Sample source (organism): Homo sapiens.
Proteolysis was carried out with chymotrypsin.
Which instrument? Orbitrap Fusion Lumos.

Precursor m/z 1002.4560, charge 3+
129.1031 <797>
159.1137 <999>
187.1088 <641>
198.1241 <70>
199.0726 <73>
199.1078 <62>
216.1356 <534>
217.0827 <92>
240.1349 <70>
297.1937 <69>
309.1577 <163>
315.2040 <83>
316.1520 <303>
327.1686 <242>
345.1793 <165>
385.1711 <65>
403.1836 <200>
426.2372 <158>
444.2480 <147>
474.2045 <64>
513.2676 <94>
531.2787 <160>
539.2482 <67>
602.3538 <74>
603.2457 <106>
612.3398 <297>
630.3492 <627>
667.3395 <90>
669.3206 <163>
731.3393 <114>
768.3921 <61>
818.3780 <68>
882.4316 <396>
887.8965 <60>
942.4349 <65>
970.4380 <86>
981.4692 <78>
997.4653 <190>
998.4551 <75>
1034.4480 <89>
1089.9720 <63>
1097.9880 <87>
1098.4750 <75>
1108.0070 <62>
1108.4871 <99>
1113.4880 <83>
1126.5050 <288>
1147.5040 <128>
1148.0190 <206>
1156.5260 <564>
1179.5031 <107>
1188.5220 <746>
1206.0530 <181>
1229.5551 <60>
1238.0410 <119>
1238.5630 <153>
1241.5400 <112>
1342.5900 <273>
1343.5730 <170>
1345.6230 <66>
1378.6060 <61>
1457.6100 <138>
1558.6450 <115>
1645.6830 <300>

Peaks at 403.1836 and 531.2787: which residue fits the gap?
They sit 128.0951 apart, and that matches lysine (K) (residue mass 128.0950).

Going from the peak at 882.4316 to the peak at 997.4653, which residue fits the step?
The match is aspartate (D): gap 115.0337, residue mass 115.0269.

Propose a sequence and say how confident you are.
1. SVESKVPTQM(ox)EKSTDTDEDNVTRTEY, probability 0.95

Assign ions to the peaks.
* 159.1137 = a2
* 187.1088 = b2
* 198.1241 = int(SK-H2O)
* 199.0726 = int(ES-H2O)
* 199.1078 = int(PT)
* 216.1356 = int(SK)
* 217.0827 = int(ES)
* 297.1937 = int(SKV-H2O)
* 309.1577 = int(PTQ-H2O)
* 315.2040 = int(SKV)
* 316.1520 = b3
* 327.1686 = int(PTQ)
* 345.1793 = int(ESK)
* 385.1711 = b4-H2O
* 403.1836 = b4
* 426.2372 = int(VPTQ)
* 444.2480 = int(VESK)
* 474.2045 = int(PTQM(ox))
* 513.2676 = b5-H2O
* 531.2787 = b5
* 602.3538 = a6
* 603.2457 = int(PTQM(ox)E)
* 612.3398 = b6-H2O
* 630.3492 = b6
* 669.3206 = y5
* 731.3393 = int(PTQM(ox)EK)
* 768.3921 = y6
* 882.4316 = y7
* 997.4653 = y8
* 998.4551 = y8+i
* 1108.4871 = y9-H2O
* 1126.5050 = y9
* 1156.5260 = y20-CH4SO^2
* 1179.5031 = y20-H2O^2
* 1188.5220 = y20^2
* 1206.0530 = y21-CH4SO^2
* 1229.5551 = y21-NH3^2
* 1238.0410 = y21^2
* 1238.5630 = y21^2+i
* 1241.5400 = y10
* 1342.5900 = y11
* 1343.5730 = y11+i
* 1345.6230 = y23^2
* 1457.6100 = y12
* 1558.6450 = y13
* 1645.6830 = y14